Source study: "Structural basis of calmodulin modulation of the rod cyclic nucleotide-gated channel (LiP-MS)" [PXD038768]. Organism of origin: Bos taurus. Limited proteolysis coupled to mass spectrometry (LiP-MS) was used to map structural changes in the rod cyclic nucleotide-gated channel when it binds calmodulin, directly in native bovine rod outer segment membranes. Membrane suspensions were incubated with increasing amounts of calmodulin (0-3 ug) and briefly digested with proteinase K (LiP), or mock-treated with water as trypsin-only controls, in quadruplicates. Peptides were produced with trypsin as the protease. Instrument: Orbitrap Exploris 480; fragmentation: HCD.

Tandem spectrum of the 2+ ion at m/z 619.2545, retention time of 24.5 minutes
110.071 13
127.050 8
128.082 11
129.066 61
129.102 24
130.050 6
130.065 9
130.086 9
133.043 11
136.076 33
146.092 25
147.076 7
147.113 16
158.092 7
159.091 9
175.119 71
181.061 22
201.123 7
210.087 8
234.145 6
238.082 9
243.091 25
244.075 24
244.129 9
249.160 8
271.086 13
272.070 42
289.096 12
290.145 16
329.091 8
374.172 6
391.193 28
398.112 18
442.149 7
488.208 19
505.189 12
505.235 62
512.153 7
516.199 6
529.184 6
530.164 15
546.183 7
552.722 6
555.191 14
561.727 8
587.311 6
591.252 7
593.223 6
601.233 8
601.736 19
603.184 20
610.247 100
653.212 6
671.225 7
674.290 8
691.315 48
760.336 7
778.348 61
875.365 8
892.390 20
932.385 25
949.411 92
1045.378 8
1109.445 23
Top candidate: QC[Carbamidomethyl]GNSWNTDR (prob. 99%)
Modified residues: carbamidomethylation on C2
Formula: C48H72N18O19S
Precursor mass error: +0.2 ppm
Bonds covered: 9 of 9
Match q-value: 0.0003
Order taken from the database: none
Interpreted peaks:
  175.119 y1
  290.145 y2
  391.193 y3
  505.235 y4
  691.315 y5
  778.348 y6
  892.390 y7
  949.411 y8
  1109.445 y9
  289.096 b2
  158.092 y1-17
  488.208 y4-17
  674.290 y5-17
  760.336 y6-18
  875.365 y7-17
  932.385 y8-17
  271.086 b2-18
  272.070 b2-17
  329.091 b3-17
  442.149 b4-18
  529.184 b5-18
  530.164 b5-17
  1045.378 b9-18
  610.247 parent-18(2+)
  133.043 C(cam) immonium
  159.091 W immonium